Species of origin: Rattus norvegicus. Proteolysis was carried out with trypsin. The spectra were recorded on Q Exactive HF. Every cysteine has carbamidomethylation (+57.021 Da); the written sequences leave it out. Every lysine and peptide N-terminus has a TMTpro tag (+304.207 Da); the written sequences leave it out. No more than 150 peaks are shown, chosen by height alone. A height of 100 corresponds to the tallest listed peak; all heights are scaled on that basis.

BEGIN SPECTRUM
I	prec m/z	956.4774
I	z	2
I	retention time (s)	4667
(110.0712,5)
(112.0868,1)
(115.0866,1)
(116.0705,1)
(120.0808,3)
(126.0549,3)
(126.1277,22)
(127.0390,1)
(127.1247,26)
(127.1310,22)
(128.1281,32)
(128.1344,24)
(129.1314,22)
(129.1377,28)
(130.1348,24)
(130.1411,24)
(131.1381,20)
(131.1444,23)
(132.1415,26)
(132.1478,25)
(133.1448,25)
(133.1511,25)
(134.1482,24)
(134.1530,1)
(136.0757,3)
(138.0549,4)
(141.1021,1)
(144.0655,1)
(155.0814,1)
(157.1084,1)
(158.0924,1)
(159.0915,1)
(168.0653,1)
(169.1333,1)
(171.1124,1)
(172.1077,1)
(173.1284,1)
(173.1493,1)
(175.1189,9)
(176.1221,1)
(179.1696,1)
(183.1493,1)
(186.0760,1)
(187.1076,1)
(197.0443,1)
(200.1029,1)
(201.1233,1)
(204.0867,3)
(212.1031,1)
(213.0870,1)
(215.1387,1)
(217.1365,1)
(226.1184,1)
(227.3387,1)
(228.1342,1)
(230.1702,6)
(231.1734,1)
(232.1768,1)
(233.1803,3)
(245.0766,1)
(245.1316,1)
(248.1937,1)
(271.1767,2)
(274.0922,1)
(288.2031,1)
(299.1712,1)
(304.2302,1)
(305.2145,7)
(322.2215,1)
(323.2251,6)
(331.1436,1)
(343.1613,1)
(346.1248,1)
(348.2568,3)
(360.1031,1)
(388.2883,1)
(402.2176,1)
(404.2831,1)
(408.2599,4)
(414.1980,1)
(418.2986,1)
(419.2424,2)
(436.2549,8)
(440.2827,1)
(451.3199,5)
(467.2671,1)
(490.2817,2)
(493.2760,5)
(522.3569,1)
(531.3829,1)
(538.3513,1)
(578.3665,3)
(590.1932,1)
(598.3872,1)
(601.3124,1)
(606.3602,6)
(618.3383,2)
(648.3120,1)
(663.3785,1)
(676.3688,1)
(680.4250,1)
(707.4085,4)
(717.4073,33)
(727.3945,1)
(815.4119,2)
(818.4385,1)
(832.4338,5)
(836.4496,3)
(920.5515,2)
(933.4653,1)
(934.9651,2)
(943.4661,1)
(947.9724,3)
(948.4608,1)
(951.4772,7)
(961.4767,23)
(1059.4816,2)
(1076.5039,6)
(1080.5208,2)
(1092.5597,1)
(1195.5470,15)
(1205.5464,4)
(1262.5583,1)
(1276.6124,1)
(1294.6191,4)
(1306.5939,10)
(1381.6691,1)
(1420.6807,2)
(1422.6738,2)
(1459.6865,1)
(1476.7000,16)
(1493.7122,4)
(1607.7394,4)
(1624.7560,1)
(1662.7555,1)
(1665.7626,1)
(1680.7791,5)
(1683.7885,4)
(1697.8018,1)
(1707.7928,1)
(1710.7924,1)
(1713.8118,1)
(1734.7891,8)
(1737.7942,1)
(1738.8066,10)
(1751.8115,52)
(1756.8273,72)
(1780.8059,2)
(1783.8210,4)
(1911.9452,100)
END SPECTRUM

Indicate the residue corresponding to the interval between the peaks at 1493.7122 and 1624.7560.
A residue mass of 131.0405, that of methionine (M), matches the observed gap of 131.0438.

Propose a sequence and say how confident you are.
MGLTEDEDVQAMLR 99%

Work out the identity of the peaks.
112.0868 (immonium R-NH3) | 126.1277 (reporter ion) | 127.1247 (reporter ion) | 127.1310 (reporter ion) | 128.1281 (reporter ion) | 128.1344 (reporter ion) | 129.1314 (reporter ion) | 129.1377 (reporter ion) | 130.1348 (reporter ion) | 130.1411 (reporter ion) | 131.1381 (reporter ion) | 131.1444 (reporter ion) | 132.1415 (reporter ion) | 132.1478 (reporter ion) | 133.1448 (reporter ion) | 133.1511 (reporter ion) | 134.1482 (reporter ion) | 134.1530 (reporter ion) | 157.1084 (y1-H2O) | 158.0924 (y1-NH3) | 175.1189 (y1) | 176.1221 (y1 iso1) | 271.1767 (y2-NH3) | 288.2031 (y2) | 299.1712 (internal VQA) | 305.2145 (cleaved tag) | 331.1436 (internal QAM) | 343.1613 (internal DVQ) | 346.1248 (internal TED) | 360.1031 (internal DED) | 402.2176 (y3-NH3) | 408.2599 (a1) | 414.1980 (internal DVQA) | 419.2424 (y3) | 436.2549 (b1) | 490.2817 (y4) | 493.2760 (b2) | 578.3665 (a3) | 601.3124 (y5-NH3) | 606.3602 (b3) | 618.3383 (y5) | 707.4085 (b4) | 717.4073 (y6) | 815.4119 (y7-NH3) | 818.4385 (b5-H2O) | 832.4338 (y7) | 836.4496 (b5) | 933.4653 (b6-H2O) | 943.4661 (y8-H2O) | 947.9724 (precursor-NH3^2) | 951.4772 (b6) | 961.4767 (y8) | 1059.4816 (y9-NH3) | 1076.5039 (y9) | 1080.5208 (b7) | 1195.5470 (b8) | 1205.5464 (y10) | 1276.6124 (b9-H2O) | 1294.6191 (b9) | 1306.5939 (y11) | 1422.6738 (b10) | 1476.7000 (y13) | 1493.7122 (b11) | 1624.7560 (b12) | 1911.9452 (precursor)